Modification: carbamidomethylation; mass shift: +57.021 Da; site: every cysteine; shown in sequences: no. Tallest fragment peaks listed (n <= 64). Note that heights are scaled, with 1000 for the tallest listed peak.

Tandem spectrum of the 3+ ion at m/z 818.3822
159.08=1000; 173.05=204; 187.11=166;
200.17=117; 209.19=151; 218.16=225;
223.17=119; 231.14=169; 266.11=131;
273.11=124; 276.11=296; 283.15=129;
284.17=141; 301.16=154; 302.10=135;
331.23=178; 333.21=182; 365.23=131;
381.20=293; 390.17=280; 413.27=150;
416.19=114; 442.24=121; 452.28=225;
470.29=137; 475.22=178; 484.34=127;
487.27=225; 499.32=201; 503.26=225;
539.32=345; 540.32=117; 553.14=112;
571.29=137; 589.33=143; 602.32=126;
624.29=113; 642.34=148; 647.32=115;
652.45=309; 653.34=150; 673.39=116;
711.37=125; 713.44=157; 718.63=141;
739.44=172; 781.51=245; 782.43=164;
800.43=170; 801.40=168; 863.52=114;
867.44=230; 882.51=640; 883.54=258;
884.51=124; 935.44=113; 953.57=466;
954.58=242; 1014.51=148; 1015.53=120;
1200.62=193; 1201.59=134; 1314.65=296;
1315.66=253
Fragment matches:
159.08: imm W
200.17: y2-H2O
218.16: y2
276.11: b2
381.20: y3
390.17: b3
452.28: y4
475.22: a4
503.26: b4
539.32: y5
540.32: y5 13C
602.32: b5
652.45: y6
653.34: y6 13C
711.37: a6 or y13-H2O²⁺
739.44: b6
781.51: y7
867.44: b7
882.51: y8
883.54: y8 13C
953.57: y9
954.58: y9 13C
1014.51: b8
1015.53: b8 13C
1200.62: b10
1201.59: b10 13C
1314.65: b11
1315.66: b11 13C
First choice: DCNIVHQFGENWATELSAYAK
Posterior probability: 99%
Mods: only the fixed ones
Precursor error: +5.3 ppm
Backbone bonds with an ion: 17 of 20
Source protein: Uncharacterized protein (Tb10.6k15.0480, Q389Z3)
Precursor neutral mass: 2452.125 Da
Order not fixed by the main ion series: D1-C2, G9-E10, A20-K21

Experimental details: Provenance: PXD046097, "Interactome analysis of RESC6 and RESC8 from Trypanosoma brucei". This sample is of Trypanosoma brucei origin. The sample: strain: procyclic form 29-13; material: mitochondrial extract; extract: streptavidin pulldown of biotinylated proteins; genotype: RESC6-TurboID, RESC14 RNAi. Digestion was done with trypsin. Run on Orbitrap Fusion Lumos, fragmented with HCD. The fragment scans are low resolution (about ±0.5 m/z).